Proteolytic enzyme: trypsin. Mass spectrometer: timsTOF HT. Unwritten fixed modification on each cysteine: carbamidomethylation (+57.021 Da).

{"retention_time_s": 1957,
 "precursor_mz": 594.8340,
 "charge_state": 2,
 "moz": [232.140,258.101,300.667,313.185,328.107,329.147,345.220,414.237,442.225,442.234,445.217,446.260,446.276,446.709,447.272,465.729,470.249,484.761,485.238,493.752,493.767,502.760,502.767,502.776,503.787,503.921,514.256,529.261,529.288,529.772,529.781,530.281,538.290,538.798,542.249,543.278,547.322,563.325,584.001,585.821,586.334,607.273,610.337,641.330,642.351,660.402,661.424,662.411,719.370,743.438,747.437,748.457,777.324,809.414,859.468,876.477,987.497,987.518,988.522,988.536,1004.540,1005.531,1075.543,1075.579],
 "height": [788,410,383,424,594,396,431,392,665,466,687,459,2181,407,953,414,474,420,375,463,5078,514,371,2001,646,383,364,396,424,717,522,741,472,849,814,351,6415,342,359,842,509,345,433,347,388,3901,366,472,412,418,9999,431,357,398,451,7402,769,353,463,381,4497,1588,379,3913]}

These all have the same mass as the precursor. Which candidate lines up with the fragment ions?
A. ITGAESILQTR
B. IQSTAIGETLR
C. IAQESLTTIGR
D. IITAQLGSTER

It's C: IAQESLTTIGR. b and y ions that find a matching peak: 2 for A, 2 for B, 15 for C and 2 for D.

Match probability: 99%
Assigned peaks:
232.140	y2
313.185	b3
329.147	int. AQE
345.220	y3
414.237	a4
442.234	b4
446.276	y4
493.767	y9-H2O^2
502.776	y9^2
529.261	b5
529.288	y10-H2O^2
529.781	y10-NH3^2
538.290	y10^2
547.322	y5
585.821	precursor-H2O^2
642.351	b6
660.402	y6
747.437	y7
859.468	y8-NH3
876.477	y8
987.518	y9-NH3
1004.540	y9
1075.579	y10